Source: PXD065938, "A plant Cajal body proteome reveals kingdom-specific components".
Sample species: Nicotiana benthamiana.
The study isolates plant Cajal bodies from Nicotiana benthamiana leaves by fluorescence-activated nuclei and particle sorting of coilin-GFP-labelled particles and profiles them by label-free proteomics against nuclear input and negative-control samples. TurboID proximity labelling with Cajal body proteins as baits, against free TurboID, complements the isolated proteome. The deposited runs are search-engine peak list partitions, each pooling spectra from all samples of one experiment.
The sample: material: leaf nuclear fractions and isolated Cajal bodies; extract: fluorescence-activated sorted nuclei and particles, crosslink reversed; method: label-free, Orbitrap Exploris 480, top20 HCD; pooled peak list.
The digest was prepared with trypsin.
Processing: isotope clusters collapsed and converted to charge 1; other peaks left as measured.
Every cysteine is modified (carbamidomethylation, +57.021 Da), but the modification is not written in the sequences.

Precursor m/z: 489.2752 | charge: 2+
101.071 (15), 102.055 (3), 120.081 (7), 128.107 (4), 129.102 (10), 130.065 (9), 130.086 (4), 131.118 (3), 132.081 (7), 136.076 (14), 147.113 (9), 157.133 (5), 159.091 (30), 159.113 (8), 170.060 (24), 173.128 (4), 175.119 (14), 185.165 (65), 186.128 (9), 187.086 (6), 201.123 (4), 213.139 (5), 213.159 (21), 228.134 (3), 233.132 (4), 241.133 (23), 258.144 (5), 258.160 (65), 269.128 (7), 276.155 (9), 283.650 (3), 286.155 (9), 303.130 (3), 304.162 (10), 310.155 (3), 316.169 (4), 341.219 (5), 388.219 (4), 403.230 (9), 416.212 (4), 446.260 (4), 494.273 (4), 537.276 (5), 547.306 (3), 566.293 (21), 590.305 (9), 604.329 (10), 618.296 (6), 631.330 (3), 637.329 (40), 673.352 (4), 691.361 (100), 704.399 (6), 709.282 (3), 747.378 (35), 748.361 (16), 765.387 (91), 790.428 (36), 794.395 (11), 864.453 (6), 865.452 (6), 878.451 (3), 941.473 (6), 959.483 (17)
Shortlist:
1. LVQAYVER (confidence 99%)
Monoisotopic mass: 976.5342 Da; Mass error: +1.7 ppm; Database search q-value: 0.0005; Measured neutral mass: 976.536 Da
Peaks accounted for:
mz,ion
101.07,immonium Q
102.06,immonium E
136.08,immonium Y
175.12,y1
185.17,a2
213.16,b2
228.13,internal-VQ
283.65,y4^2
304.16,y2
341.22,b3
403.23,y3
566.29,y4
637.33,y5
747.38,y6-H2O
748.36,y6-NH3
765.39,y6
864.45,y7
865.45,y7 M+1